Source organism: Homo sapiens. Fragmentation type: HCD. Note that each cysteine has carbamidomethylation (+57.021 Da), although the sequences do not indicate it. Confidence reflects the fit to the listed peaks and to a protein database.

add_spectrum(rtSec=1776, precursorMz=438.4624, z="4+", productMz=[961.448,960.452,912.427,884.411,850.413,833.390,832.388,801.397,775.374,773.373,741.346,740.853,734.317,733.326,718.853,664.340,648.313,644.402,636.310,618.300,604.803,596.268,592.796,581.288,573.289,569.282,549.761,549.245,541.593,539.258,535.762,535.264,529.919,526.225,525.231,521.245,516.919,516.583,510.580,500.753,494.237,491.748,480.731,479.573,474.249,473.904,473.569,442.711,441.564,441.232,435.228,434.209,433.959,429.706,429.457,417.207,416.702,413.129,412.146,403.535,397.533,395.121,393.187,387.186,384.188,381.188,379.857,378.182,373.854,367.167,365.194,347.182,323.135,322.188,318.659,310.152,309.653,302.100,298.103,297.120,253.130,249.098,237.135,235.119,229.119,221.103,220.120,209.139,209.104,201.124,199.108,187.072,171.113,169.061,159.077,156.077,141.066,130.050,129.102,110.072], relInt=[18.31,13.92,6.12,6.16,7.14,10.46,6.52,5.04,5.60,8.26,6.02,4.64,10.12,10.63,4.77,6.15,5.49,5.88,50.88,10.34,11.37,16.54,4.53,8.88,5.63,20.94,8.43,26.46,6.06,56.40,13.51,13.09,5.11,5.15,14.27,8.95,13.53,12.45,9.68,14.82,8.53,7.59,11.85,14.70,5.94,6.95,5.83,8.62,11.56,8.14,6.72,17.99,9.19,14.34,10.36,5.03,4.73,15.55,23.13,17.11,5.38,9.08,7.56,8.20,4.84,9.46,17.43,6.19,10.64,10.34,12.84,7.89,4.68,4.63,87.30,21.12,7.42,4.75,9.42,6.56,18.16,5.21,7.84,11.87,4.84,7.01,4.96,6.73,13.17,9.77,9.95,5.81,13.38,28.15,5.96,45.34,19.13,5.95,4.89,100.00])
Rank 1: QGEDLAHVQHPTGAGPH (prob. 0.99)
Modifications: none; Formula: C74H111N25O25; Calculated monoisotopic mass: 1749.8183 Da; Protein: Transmembrane protein 51 (TMEM51, Q9NW97); Protein positions: 93-109; Organism: Homo sapiens; Order taken from the database: G2-E3, T12-G13
Peak assignments: [(110.072, "imm. H"), (141.066, "int TG-H2O"), (156.077, "y1"), (159.077, "int TG"), (169.061, "b2-NH3"), (171.113, "int PT-CO"), (187.072, "int GE"), (199.108, "int PT"), (201.124, "int DL-CO"), (209.104, "int AH"), (209.139, "int HV-CO"), (229.119, "int DL"), (235.119, "y2-H2O"), (237.135, "int HV"), (253.130, "y2"), (297.120, "b3-H2O"), (298.103, "b3-NH3"), (302.100, "int GED"), (309.653, "y7-H2O²⁺"), (310.152, "y3"), (318.659, "y7²⁺"), (322.188, "int LAH"), (365.194, "int HVQ"), (367.167, "b7-H2O²⁺"), (378.182, "y8-H2O²⁺"), (379.857, "y11³⁺"), (381.188, "y4"), (384.188, "int PTGAG"), (387.186, "y8²⁺"), (393.187, "int HPTG"), (403.535, "y12³⁺"), (412.146, "b4-H2O"), (413.129, "b4-NH3"), (416.702, "b8-H2O²⁺"), (417.207, "b8-H2O²⁺ 13C"), (433.959, "parent-H2O⁴⁺"), (434.209, "parent-NH3⁴⁺"), (441.232, "y13³⁺"), (441.564, "y13³⁺ 13C"), (479.573, "y14³⁺"), (480.731, "b9-H2O²⁺"), (491.748, "y10-H2O²⁺"), (500.753, "y10²⁺"), (521.245, "y6-H2O"), (525.231, "b5-H2O"), (539.258, "y6"), (541.593, "y16³⁺"), (569.282, "y11²⁺"), (596.268, "b6-H2O"), (604.803, "y12²⁺"), (618.300, "y7-H2O"), (636.310, "y7"), (648.313, "b12-H2O²⁺"), (718.853, "y14²⁺"), (733.326, "b7-H2O"), (734.317, "b7-NH3"), (740.853, "b15-H2O²⁺"), (741.346, "b15-NH3²⁺"), (773.373, "y8"), (832.388, "b8-H2O"), (850.413, "b8"), (960.452, "b9-H2O")]